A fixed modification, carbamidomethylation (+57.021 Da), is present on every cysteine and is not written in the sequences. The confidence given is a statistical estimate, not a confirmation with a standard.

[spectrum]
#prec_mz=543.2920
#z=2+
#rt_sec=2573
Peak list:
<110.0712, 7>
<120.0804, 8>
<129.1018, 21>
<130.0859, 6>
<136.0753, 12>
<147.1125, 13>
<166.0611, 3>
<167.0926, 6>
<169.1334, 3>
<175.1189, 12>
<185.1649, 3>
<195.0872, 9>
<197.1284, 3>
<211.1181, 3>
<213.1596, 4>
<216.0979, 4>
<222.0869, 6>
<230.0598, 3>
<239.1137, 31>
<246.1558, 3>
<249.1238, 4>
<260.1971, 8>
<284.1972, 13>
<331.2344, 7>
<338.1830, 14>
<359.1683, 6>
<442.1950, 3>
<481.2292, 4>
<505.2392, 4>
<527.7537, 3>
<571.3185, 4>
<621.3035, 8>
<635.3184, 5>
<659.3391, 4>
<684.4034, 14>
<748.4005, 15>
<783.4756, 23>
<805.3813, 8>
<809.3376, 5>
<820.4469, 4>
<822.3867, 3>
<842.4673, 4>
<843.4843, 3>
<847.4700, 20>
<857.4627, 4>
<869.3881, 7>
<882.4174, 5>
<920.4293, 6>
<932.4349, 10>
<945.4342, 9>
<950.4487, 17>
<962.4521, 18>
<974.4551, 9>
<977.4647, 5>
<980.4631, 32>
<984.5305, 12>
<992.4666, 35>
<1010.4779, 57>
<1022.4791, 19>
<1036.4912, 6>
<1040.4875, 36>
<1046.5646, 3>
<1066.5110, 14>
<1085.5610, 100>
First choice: THVIM[Oxidation]NNLK (99%)
Chemical formula: C46H80N14O14S | Calculated mass: 1084.5699 Da | Precursor error: -0.4 ppm | Share of listed intensity explained: 26% | Backbone bonds with an ion: 6 of 8 | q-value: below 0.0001 | Precursor neutral mass: 1084.569 Da
Matched peaks: y1 = 147.11; y2 = 260.20; y5 = 635.32; y6 = 748.40; y7 = 847.47; y8 = 984.53; b2 = 239.11; b3 = 338.18; y1-H2O = 129.10; y1-NH3 = 130.09; y5-CH4SO = 571.32; y6-CH4SO = 684.40; y7-CH4SO = 783.48; a2 = 211.12; imm. H = 110.07

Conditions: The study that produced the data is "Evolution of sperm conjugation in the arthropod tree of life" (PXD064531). The sample: organism: Cuerna striata; material: spermatostyles (pooled from several males); extract: SDS-PAGE gel slice, in-gel tryptic digest; fraction: gel slice 4. Protease for the digest: trypsin. The instrument was Orbitrap Fusion Lumos.